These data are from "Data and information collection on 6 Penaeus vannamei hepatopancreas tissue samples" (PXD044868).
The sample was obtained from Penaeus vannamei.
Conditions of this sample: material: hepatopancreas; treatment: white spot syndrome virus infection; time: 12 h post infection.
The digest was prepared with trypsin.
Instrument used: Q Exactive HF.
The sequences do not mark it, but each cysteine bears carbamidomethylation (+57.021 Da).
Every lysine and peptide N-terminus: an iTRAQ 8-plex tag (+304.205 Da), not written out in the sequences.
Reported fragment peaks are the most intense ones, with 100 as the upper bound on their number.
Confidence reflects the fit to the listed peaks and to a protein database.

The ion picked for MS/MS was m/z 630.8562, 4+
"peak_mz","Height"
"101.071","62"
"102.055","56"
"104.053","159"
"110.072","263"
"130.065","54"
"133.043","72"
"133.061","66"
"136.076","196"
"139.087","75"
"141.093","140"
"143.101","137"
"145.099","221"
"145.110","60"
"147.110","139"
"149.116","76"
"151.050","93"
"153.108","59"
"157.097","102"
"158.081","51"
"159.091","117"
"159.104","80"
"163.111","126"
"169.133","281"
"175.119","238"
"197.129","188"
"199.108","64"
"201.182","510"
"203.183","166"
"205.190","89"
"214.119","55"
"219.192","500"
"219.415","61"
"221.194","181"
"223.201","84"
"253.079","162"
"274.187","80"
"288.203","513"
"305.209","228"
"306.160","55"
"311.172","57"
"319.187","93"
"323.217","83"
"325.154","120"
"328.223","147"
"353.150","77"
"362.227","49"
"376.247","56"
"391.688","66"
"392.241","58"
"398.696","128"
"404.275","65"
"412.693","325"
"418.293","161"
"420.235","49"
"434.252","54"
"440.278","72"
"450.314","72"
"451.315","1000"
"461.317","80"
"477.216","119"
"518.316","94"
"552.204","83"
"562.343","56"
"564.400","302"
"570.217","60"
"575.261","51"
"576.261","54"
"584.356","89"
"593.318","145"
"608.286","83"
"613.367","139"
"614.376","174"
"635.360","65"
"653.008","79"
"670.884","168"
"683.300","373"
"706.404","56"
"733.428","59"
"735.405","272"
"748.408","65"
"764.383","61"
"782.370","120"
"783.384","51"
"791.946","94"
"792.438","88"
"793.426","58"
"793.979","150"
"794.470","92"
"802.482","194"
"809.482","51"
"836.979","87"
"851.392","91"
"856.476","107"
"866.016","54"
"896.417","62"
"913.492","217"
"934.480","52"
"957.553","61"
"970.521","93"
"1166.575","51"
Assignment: SSGGLSKDEIENMIK, probability 99%
PTMs: only the fixed ones
Calculated mass: 2519.4033 Da
Mass error: -3.0 ppm
Backbone bonds with an ion: 12 of 14
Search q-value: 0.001
Peptide ends: one end was not made by the enzyme
Stretches of unproven order: S2-G4
Peak labels: 102.06: immonium E, 104.05: immonium M, 274.19: y2-NH3²⁺, 305.21: intact tag, 392.24: b1, 451.32: y1, 564.40: y2, 593.32: b4, 613.37: b7²⁺, 635.36: SKD internal, 670.88: b8²⁺, 706.40: b5, 735.41: b9²⁺, 791.95: b10²⁺, 793.43: b6, 809.48: y4, 856.48: b11²⁺, 913.49: b12²⁺